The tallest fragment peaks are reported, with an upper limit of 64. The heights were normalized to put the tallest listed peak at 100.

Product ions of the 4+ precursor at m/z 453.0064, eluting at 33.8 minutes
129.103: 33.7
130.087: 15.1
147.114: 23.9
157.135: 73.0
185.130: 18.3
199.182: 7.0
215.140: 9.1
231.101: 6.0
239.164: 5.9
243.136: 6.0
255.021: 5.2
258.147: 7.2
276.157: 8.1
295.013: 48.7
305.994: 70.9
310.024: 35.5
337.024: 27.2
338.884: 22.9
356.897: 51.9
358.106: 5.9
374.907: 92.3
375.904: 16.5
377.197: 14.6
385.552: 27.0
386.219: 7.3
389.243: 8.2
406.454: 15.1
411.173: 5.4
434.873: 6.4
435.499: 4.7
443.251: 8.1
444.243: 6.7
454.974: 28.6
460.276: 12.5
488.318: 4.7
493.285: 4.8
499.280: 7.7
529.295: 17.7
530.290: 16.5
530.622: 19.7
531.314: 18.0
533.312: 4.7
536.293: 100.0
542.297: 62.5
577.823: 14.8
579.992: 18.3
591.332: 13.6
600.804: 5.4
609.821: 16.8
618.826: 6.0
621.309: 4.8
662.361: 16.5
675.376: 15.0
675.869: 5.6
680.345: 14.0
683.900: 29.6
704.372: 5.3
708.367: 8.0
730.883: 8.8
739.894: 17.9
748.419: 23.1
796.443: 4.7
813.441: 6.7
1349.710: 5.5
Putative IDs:
  ALEETVRHQEKVIEK (very high, 99%)
PTMs: none
Theoretical neutral mass: 1807.9792 Da
Precursor mass error: +9.5 ppm
Bond coverage: 7 of 14
Protein's organism: Homo sapiens
Precursor neutral mass: 1807.996 Da
Stretches of unproven order: T5-V12
Interpreted peaks: 147.114 = y1; 276.157 = y2; 389.243 = y3; 683.900 = y11²⁺; 748.419 = y12²⁺; 499.280 = y12³⁺; 542.297 = y13³⁺; 579.992 = y14³⁺; 185.130 = b2; 129.103 = y1-H2O; 130.087 = y1-NH3; 258.147 = y2-H2O; 157.135 = a2

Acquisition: Sample origin: Homo sapiens. The digestion used trypsin. How were the ions fragmented? By HCD.